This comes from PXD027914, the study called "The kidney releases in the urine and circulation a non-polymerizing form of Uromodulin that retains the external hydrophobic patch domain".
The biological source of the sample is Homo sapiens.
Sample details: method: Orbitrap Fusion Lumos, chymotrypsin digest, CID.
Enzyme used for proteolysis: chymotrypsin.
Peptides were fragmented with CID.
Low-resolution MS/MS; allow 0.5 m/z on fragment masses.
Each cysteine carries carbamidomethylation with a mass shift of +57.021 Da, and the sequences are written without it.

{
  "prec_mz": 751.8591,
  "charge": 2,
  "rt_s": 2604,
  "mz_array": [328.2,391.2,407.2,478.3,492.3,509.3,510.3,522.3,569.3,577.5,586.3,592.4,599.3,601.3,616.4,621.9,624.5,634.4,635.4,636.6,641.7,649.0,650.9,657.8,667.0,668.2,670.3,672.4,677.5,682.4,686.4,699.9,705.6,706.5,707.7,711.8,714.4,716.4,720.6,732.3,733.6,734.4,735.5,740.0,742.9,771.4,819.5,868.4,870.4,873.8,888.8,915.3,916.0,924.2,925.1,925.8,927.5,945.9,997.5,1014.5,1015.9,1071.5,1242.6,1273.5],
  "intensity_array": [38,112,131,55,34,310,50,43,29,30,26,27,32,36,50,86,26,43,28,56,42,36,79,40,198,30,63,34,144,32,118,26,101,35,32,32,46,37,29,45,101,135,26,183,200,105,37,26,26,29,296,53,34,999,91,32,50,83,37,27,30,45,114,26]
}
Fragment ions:
- y5, 599.3
- y13²⁺, 667.0
- y6, 670.3
- b14-H2O²⁺, 677.5
- b14²⁺, 686.4
- b8-H2O, 714.4
- b8, 732.3
- precursor-H2O²⁺, 742.9
- y7, 771.4
- y8, 870.4
- y9, 927.5
- y10, 1014.5
- y11, 1071.5
Top candidate: VATCGSGVTACHVAL
P(correct): 99%
Modified residues: only the fixed ones; Formula: C61H103N19O21S2; Intensity explained: 21%; Taxon: Homo sapiens; Measured neutral mass: 1501.704 Da